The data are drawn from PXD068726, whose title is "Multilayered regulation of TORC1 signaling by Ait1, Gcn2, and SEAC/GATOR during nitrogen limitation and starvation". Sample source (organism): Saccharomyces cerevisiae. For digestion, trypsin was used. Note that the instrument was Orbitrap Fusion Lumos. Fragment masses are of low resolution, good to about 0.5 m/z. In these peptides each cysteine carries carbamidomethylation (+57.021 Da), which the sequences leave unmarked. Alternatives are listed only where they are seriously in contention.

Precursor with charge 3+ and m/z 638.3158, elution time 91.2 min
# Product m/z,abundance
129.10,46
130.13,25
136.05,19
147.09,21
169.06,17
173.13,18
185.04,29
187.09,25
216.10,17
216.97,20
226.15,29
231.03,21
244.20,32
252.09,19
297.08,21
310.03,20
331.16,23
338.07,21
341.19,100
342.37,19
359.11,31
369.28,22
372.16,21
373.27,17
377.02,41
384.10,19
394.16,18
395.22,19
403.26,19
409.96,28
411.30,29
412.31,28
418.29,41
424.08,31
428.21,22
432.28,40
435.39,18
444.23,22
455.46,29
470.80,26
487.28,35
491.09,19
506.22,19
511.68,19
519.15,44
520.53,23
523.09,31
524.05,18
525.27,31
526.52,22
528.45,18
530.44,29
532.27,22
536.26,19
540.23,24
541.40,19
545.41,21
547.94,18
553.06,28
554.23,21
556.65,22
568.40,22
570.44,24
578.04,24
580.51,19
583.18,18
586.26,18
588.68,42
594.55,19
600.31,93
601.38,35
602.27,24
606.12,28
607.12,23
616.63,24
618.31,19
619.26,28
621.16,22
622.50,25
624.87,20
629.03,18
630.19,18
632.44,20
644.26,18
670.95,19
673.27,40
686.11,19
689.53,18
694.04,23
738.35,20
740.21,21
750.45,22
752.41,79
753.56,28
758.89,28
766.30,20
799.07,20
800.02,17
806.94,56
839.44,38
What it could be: {"DDNVRPS[Phospho]PISPSINPPK": "98%"}
PTMs: phosphorylation on S7 | Explained intensity: 27% | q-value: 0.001 | Source protein: Verprolin (VRP1, P37370) | Protein's organism: Saccharomyces cerevisiae | Measured neutral mass: 1911.926 Da | Stretches of unproven order: N3-V4, P6-S7, P8-I9, P11-S12, I13-N14
Ion assignments: 341.19 -> y3+ | 600.31 -> b5+ | 752.41 -> y7+ | 129.10 -> y1-H2O+ | 673.27 -> b12++ | 432.28 -> b8-H3PO4++ | 839.44 -> y8+ | 601.38 -> b5+ 13C | 244.20 -> y2+ | 525.27 -> y10++ | 226.15 -> y2-H2O+ | 753.56 -> y7+ 13C | 444.23 -> b4+ | 568.40 -> y5+ | 532.27 -> b10-H3PO4++ | 231.03 -> b2+ | 147.09 -> y1+